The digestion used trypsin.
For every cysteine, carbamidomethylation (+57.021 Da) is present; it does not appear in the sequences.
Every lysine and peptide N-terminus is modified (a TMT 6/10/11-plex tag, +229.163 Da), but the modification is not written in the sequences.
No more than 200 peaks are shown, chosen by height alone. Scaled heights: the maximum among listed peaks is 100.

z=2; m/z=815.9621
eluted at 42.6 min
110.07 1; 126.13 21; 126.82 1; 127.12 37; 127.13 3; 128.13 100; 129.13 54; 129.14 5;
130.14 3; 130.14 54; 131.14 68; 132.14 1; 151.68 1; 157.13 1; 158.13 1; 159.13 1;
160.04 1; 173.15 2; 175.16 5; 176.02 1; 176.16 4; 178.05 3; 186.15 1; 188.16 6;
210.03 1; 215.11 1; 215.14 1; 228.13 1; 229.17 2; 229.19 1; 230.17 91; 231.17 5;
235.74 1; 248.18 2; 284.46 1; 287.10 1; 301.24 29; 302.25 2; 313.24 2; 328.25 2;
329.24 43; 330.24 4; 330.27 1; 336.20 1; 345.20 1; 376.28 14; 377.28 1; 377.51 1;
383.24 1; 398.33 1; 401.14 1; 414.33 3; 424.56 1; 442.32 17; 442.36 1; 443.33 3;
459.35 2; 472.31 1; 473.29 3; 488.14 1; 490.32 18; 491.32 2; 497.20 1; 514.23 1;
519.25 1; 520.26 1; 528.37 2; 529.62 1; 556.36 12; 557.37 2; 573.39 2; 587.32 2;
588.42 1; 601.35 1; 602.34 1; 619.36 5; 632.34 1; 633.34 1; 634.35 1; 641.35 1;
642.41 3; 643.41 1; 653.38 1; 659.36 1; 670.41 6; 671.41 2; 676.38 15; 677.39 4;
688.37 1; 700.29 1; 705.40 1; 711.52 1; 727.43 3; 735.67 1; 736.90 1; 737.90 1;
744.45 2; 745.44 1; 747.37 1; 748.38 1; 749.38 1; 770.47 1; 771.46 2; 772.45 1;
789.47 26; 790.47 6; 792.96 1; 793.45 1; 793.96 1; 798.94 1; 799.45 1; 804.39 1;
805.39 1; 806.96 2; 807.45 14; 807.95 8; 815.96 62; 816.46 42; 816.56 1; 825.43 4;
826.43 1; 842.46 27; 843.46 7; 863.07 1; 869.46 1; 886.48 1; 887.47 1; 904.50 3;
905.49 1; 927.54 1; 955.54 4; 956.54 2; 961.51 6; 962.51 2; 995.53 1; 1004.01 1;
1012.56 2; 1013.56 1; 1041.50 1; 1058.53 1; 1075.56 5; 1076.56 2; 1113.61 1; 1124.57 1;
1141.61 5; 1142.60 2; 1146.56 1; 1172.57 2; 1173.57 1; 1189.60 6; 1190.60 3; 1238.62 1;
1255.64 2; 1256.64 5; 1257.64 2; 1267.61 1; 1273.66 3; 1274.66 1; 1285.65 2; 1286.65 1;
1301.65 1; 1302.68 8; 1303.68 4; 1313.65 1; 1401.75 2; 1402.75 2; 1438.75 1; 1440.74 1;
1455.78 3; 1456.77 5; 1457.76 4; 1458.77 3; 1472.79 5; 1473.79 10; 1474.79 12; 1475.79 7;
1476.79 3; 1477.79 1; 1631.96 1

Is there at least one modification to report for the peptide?
None.

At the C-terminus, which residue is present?
Lysine (K)

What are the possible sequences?
VLNNGDLGENK (prob. 99%)

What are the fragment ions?
376.28 y1, 490.32 y2, 619.36 y3, 676.38 y4, 789.47 y5, 904.50 y6, 961.51 y7, 1075.56 y8, 1189.60 y9, 1302.68 y10, 329.24 b1, 442.32 b2, 556.36 b3, 670.41 b4, 727.43 b5, 842.46 b6, 955.54 b7, 1012.56 b8, 1141.61 b9, 1255.64 b10, 472.31 y2-H2O, 473.29 y2-NH3, 601.35 y3-H2O, 602.34 y3-NH3, 659.36 y4-NH3, 771.46 y5-H2O, 772.45 y5-NH3, 886.48 y6-H2O, 887.47 y6-NH3, 1058.53 y8-NH3, 1172.57 y9-NH3, 1285.65 y10-NH3, 653.38 b4-NH3, 825.43 b6-NH3, 995.53 b8-NH3, 1124.57 b9-NH3, 1238.62 b10-NH3, 301.24 a1, 414.33 a2, 528.37 a3, 642.41 a4, 927.54 a7, 1113.61 a9, 806.96 p-H2O++, 807.45 p-NH3++, 815.96 p++, 228.13 int(LN), 287.10 int(NGD), 401.14 int(NNGD), 230.17 whole tag, 126.13 tag reporter, 127.12 tag reporter, 127.13 tag reporter, 128.13 tag reporter, 129.13 tag reporter, 129.14 tag reporter, 130.14 tag reporter, 130.14 tag reporter, 131.14 tag reporter, 132.14 tag reporter isotope, 231.17 whole tag isotope, 302.25 a1 isotope, 330.24 b1 isotope, 377.28 y1 isotope, 443.33 b2 isotope, 491.32 y2 isotope, 557.37 b3 isotope, 643.41 a4 isotope, 671.41 b4 isotope, 677.39 y4 isotope, 790.47 y5 isotope, 807.95 p-NH3++ isotope, 816.46 p++ isotope, 826.43 b6-NH3 isotope, 843.46 b6 isotope, 905.49 y6 isotope, 956.54 b7 isotope, 962.51 y7 isotope, 1013.56 b8 isotope, 1076.56 y8 isotope, 1142.60 b9 isotope, 1173.57 y9-NH3 isotope, 1190.60 y9 isotope, 1286.65 y10-NH3 isotope, 1303.68 y10 isotope

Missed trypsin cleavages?
Missed sites: 0.